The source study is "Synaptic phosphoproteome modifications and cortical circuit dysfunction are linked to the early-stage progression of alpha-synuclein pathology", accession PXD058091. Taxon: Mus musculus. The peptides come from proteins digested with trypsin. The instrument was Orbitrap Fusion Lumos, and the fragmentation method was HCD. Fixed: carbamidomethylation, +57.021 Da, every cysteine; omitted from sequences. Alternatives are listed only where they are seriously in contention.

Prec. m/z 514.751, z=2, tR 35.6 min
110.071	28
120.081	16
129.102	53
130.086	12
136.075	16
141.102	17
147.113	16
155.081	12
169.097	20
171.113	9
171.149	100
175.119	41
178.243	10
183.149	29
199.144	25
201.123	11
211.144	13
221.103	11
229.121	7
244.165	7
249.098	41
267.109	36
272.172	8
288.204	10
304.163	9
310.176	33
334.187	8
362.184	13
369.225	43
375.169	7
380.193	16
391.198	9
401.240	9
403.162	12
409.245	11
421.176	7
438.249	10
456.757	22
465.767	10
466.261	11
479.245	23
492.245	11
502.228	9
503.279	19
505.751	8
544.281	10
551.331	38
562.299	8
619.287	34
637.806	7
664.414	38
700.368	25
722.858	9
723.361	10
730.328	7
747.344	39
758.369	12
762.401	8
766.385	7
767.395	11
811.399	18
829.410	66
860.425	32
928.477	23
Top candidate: EHLLS[Phospho]PPR
Confidence: confident
Modified residues: phosphorylation on S5 | Chemical formula: C42H70N13O15P | Calculated monoisotopic mass: 1027.4852 Da | Backbone bonds with an ion: 5 of 7 | Protein match: Protein shisa-7 (Shisa7, Q8C3Q5) | Order not shown by the fragments: E1-H2, L4-S5
Assigned peaks: 175.119 = y1, 272.172 = y2, 369.225 = y3, 267.109 = b2, 380.193 = b3, 438.249 = y4-H3PO4, 551.331 = y5-H3PO4, 664.414 = y6-H3PO4, 401.240 = y7-H3PO4 2+, 249.098 = b2-H2O, 362.184 = b3-H2O, 562.299 = b5-H3PO4, 465.767 = p-H3PO4 2+, 110.071 = imm. H
Probably mixed in: VVEGSFVYK (2+, m/z 514.28): 147.113 = y1, 199.144 = b2, 310.176 = y2, 409.245 = y3, 700.368 = y6, 829.410 = y7, 928.477 = y8